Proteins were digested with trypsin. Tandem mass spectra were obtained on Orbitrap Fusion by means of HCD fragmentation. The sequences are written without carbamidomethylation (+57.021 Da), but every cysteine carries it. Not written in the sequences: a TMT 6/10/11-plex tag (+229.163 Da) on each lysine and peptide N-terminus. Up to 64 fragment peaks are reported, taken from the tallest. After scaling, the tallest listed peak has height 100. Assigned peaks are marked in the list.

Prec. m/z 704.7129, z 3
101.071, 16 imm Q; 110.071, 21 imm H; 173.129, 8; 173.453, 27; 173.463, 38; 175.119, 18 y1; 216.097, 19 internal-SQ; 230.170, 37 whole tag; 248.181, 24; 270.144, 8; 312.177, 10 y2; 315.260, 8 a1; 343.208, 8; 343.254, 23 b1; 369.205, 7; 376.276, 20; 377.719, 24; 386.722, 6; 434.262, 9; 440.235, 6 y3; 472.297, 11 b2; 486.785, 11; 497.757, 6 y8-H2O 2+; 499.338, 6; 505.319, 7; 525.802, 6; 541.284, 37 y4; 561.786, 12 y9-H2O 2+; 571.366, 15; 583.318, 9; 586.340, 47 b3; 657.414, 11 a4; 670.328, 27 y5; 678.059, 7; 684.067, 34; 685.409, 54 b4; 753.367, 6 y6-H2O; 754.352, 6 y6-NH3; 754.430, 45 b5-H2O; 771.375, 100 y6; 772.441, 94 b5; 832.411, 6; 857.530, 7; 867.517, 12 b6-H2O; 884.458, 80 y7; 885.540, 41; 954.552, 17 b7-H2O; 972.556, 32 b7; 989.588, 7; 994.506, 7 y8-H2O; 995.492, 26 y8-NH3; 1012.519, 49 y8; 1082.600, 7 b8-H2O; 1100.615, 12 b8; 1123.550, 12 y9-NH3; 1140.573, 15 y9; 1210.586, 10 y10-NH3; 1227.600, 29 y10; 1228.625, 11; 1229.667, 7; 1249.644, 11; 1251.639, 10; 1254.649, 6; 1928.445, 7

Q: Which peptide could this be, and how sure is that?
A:
#1 LENVSLSQQLTETQHR (0.99)

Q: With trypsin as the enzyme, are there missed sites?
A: No site was missed.